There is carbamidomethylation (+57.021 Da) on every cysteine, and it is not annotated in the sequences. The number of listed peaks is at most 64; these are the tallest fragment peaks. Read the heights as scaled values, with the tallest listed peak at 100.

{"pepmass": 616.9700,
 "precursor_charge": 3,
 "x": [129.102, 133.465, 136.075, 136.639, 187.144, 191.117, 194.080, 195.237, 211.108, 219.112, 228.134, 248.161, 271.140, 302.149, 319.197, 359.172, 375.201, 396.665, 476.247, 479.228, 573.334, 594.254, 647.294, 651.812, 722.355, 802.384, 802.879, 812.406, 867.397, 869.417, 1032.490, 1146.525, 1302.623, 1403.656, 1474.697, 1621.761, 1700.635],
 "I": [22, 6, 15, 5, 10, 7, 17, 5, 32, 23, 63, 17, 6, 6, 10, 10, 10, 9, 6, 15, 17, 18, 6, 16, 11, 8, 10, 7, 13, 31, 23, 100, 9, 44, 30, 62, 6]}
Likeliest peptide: VQFATGVNYFKDCATK
Certainty: 0.99
Calculated mass: 1847.8876 Da
Share of listed intensity explained: 82%
Cleavages seen: 12 of 15
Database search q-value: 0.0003
Observed mass: 1847.888 Da
Order not fixed by the main ion series: V1-Q2, G6-V7, T15-K16
Assigned peaks:
* 1146.525 = y9
* 228.134 = b2
* 1621.761 = y14
* 1403.656 = y12
* 211.108 = b2-NH3
* 869.417 = y7
* 1474.697 = y13
* 219.112 = int(FA)
* 1032.490 = y8
* 129.102 = y1-H2O
* 594.254 = y5
* 248.161 = y2
* 651.812 = y11(2+)
* 479.228 = y4
* 136.075 = imm. Y
* 722.355 = y6
* 375.201 = b3
* 802.879 = y14-NH3(2+)
* 319.197 = y3
* 1302.623 = y11
* 802.384 = y14-H2O(2+)
* 191.117 = int(FA-CO)
* 271.140 = int(GVN)

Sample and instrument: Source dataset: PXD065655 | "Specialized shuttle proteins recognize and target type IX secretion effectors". Organism of origin: Flavobacterium johnsoniae. Sample details: strain: CJ1827 (streptomycin-resistant derivative of ATCC 17061); material: cell lysate; medium: Casitone Yeast Extract (CYE); extract: anti-GFP co-immunoprecipitation after DSSO cross-linking. Cleavage enzyme: trypsin. The spectra were recorded on Q Exactive Plus. These are deconvoluted peaks, so an ion of higher charge, the precursor included, can appear at its 1+ m/z.